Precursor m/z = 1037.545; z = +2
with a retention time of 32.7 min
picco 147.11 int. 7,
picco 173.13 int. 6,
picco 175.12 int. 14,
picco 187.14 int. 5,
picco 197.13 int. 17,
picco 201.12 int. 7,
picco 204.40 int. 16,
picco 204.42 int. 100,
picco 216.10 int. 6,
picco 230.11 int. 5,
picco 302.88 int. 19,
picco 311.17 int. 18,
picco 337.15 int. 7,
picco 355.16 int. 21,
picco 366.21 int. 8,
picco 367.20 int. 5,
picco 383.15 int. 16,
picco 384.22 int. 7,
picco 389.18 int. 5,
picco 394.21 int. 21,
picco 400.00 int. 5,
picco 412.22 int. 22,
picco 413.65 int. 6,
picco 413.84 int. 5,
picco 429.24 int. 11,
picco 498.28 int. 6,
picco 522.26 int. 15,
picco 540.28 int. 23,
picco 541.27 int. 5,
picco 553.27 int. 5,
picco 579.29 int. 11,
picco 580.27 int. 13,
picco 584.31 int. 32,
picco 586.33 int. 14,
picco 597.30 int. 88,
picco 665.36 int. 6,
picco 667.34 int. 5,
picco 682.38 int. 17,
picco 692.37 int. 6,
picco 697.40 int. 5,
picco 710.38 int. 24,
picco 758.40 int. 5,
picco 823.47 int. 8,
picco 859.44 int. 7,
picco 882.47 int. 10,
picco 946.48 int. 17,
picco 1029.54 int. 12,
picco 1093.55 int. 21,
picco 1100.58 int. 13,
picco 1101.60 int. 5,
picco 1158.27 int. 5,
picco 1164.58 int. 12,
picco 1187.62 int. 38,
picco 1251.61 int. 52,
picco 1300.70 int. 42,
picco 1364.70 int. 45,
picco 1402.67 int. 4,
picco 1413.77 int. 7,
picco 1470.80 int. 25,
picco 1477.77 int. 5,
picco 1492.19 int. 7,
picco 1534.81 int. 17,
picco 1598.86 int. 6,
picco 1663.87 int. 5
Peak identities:
175.12  y(1)
498.28  y(4)
758.40  y(6)
859.44  y(7)
946.48  y(8)
1093.55  y(9)
1164.58  y(10)
1251.61  y(11)
1364.70  y(12)
1477.77  y(13)
1534.81  y(14)
197.13  b(2)
311.17  b(3)
412.22  b(4)
540.28  b(5)
597.30  b(6)
710.38  b(7)
823.47  b(8)
882.47  y(8)-CH4SO
1029.54  y(9)-CH4SO
1100.58  y(10)-CH4SO
1187.62  y(11)-CH4SO
1300.70  y(12)-CH4SO
1470.80  y(14)-CH4SO
1598.86  y(15)-CH4SO
394.21  b(4)-H2O
522.26  b(5)-H2O
579.29  b(6)-H2O
580.27  b(6)-NH3
692.37  b(7)-H2O
384.22  a(4)
682.38  a(7)
173.13  int(IS-CO)
201.12  int(IS)
216.10  int(NT)
230.11  int(TQ)
Rank 1: (+26)-LGNTQGIISAFSTIM(ox)SVHR (prob. 0.80); or none of these (prob. 0.20)
Observed mass: 2073.075 Da

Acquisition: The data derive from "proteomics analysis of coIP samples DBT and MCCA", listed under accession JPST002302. The material is from Mus musculus. Conditions of this sample: genotype: wild type; treatment: anti-MCCA antibody pull-down. Proteins were proteolysed with trypsin. Fragment spectra were generated by HCD and measured on Q Exactive.